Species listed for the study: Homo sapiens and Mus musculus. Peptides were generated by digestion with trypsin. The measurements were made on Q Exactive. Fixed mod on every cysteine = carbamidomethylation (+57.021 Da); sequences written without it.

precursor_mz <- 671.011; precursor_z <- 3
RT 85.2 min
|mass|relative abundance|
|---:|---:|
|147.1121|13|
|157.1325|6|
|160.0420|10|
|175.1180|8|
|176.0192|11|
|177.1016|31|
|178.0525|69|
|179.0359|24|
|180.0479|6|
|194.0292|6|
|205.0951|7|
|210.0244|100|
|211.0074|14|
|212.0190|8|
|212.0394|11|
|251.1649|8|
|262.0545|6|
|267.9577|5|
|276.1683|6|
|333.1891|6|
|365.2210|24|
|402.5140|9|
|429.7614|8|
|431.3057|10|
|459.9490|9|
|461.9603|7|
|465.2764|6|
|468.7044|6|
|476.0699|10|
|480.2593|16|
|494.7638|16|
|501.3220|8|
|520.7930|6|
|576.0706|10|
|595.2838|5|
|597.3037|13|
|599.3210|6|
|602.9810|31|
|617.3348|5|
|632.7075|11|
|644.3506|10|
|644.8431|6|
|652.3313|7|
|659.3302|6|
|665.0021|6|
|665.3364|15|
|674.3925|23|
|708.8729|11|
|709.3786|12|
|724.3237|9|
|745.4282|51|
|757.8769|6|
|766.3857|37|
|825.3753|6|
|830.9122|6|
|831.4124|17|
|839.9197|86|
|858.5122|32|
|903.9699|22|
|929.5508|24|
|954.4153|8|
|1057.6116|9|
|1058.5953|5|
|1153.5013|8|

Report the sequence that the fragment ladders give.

Precursor record: m/z 671.011 | charge 3+ | neutral mass 2010.011 Da.

y ladder (C-terminus first), start = water + proton (19.018):
y1 147.1121: +128.0943 = K
y3 431.3057: +284.1936 = a gap (could be K + R, in either order)
y5 674.3925: +243.0868 = a gap (could be D + Q, or E + N, or G + W, in either order)
y6 745.4282: +71.0357 = A
y7 858.5122: +113.0840 = L/I
y8 929.5508: +71.0386 = A
y9 1057.6116: +128.0608 = Q
From: last y ion; to: whole peptide (MH+); difference: 953.41 = residues not identified by this step

b series, read from the N-terminus, beginning at a proton (1.007):
b2 205.0951: +204.0878 = a gap (could be F + G, in either order)
b3 333.1891: +128.0940 = K
b4 480.2593: +147.0702 = F
b5 595.2838: +115.0245 = D
b6 724.3237: +129.0399 = E
b7 825.3753: +101.0516 = T
b8 954.4153: +129.0400 = E
b10 1153.5013: +199.0860 = a gap (could be A + Q, in either order)

Sequence with mass gaps: [204.0878]KFDETEQALA[243.0868][284.1936]K. Read L as L or I.

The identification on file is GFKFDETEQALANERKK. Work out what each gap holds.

204.0878: GF, 204.090 by calculation
243.0868: NE, 243.086 by calculation
284.1936: RK, 284.196 by calculation
Calculated mass 2010.017 Da; observed 2010.011 Da.

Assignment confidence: 99%
Ion assignments:
- y1, 147.11
- a2, 177.10
- b2, 205.10
- int FK, 276.17
- b3, 333.19
- y7(2+), 429.76
- y3, 431.31
- y8(2+), 465.28
- b8-H2O(2+), 468.70
- b4, 480.26
- y9-NH3(2+), 520.79
- b5, 595.28
- y15(3+), 602.98
- y11(2+), 644.35
- prec-H2O(3+), 665.00
- prec-NH3(3+), 665.34
- y5, 674.39
- y12(2+), 708.87
- y12(2+) 13C, 709.38
- b6, 724.32
- y6, 745.43
- y13-NH3(2+), 757.88
- y13(2+), 766.39
- b7, 825.38
- y14-H2O(2+), 830.91
- y14-NH3(2+), 831.41
- y14(2+), 839.92
- y7, 858.51
- y15(2+), 903.97
- y8, 929.55
- b8, 954.42
- y9, 1057.61
- b10, 1153.50